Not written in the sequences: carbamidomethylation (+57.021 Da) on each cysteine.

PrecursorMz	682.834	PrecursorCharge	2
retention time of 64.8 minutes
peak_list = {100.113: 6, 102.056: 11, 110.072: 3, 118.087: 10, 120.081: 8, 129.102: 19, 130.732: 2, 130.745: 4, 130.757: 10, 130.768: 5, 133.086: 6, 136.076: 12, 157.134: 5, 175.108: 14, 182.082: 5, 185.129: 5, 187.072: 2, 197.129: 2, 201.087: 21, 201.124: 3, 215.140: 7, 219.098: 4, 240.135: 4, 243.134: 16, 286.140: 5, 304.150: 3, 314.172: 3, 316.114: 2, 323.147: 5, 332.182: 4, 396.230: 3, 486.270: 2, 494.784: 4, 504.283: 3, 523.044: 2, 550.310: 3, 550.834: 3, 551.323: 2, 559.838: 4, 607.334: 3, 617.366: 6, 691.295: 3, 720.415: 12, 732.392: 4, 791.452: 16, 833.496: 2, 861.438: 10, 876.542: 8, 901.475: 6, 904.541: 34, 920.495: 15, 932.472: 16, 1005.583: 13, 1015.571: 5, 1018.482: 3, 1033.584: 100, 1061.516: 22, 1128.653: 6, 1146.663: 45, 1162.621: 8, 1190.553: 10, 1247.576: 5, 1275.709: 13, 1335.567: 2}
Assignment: KIFDIDEAEEGV
Confidence: 99%
Share of listed intensity explained: 22% | Bonds covered: 8 of 11 | Protein match: Eukaryotic translation initiation factor 2 subunit 2 (EIF2S2, P20042) | Location: 87-98 | Measured neutral mass: 1363.653 Da
Peaks accounted for: 102.056 [E immonium] | 118.087 [y1] | 120.081 [F immonium] | 175.108 [y2] | 286.140 [y3-18] | 304.150 [y3] | 486.270 [b4-18] | 504.283 [b4] | 617.366 [b5] | 732.392 [b6] | 861.438 [b7] | 932.472 [b8] | 1061.516 [b9] | 1190.553 [b10] | 1247.576 [b11]

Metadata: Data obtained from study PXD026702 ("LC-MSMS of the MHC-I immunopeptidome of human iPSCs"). The sample under study is from Homo sapiens. Peptides analyzed as is, no protease digest. The peptides were measured on Q Exactive HF.